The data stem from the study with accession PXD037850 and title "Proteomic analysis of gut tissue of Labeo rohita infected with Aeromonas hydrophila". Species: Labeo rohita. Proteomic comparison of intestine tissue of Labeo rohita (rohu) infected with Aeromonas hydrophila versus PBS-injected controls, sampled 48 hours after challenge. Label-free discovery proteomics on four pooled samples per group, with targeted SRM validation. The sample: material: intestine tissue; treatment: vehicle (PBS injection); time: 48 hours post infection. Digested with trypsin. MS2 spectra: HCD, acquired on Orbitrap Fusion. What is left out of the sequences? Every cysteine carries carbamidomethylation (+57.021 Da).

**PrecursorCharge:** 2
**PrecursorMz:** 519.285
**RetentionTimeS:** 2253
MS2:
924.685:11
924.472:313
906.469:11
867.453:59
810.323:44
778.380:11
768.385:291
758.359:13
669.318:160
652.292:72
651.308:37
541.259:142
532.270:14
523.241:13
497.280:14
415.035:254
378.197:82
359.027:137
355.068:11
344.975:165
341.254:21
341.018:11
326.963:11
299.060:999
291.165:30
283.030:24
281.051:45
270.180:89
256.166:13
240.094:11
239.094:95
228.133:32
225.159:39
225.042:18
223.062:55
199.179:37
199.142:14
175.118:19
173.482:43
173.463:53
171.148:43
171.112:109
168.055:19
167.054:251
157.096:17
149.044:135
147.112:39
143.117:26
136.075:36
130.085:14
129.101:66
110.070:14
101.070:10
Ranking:
- IGVVQYSGSK, probability 99%
PTMs: none
Elemental formula: C46H76N12O15
Calculated mass: 1036.5553 Da
Intensity explained: 37%
Backbone bonds with an ion: 8 of 9
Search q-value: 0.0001
Measured neutral mass: 1036.555 Da
Identified fragments: [(101.070, "imm. Q"), (129.101, "y1-H2O+"), (130.085, "y1-NH3+"), (136.075, "imm. Y"), (143.117, "a2+"), (147.112, "y1+"), (171.112, "b2+"), (256.166, "GVV internal"), (270.180, "b3+"), (291.165, "y3+"), (378.197, "y4+"), (541.259, "y5+"), (651.308, "y6-H2O+"), (652.292, "y6-NH3+"), (669.318, "y6+"), (768.385, "y7+"), (867.453, "y8+"), (906.469, "y9-H2O+"), (924.472, "y9+")]